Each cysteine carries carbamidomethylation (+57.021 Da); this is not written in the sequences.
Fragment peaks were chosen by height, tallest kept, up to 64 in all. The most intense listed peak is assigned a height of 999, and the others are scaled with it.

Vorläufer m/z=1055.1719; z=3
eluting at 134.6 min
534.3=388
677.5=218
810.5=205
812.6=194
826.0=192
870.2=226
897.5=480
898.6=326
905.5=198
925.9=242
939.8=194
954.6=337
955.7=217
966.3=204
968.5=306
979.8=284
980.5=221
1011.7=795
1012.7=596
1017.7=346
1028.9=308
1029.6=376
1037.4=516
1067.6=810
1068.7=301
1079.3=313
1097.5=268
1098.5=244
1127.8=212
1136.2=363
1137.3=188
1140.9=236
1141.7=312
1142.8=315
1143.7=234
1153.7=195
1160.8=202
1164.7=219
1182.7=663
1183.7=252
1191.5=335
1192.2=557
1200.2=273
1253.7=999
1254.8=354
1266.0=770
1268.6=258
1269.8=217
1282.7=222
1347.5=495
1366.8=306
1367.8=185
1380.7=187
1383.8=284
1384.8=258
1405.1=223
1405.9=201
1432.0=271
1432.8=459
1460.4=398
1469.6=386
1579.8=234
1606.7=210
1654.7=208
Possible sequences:
1. LIEDYMQDVKGDENFIADGLSFEQMKK | 99%
PTMs: none; Chemical formula: C139H215N33O47S2; Mass error: +1.6 ppm; Bonds covered: 16 of 26; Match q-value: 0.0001; Protein's organism: Staphylococcus aureus; Order not shown by the fragments: D8-V9, K10-N14, G19-L20, F22-E23, Q24-K27
Interpreted peaks:
mz,ion
1253.7,y11
1067.6,y9
1266.0,y22++
1182.7,y10
1347.5,y23++
897.5,y7
534.3,y4
1469.6,y25++
1136.2,y20++
1254.8,y11 iso1
1017.7,y26+++
898.6,y7 iso1
1028.9,y18++
1366.8,y12
1068.7,y9 iso1
979.8,y25+++
1200.2,y21++
1183.7,y10 iso1
1405.1,y24++
980.5,a8
810.5,y6
826.0,b14++
1367.8,y12 iso1

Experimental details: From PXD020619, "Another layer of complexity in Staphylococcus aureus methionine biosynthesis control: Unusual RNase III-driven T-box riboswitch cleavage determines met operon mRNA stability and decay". Material from Staphylococcus aureus subsp. aureus str. Newman was analysed. Protein cleavage by trypsin. Fragmentation = CID. Fragment m/z values are accurate only to about 0.5.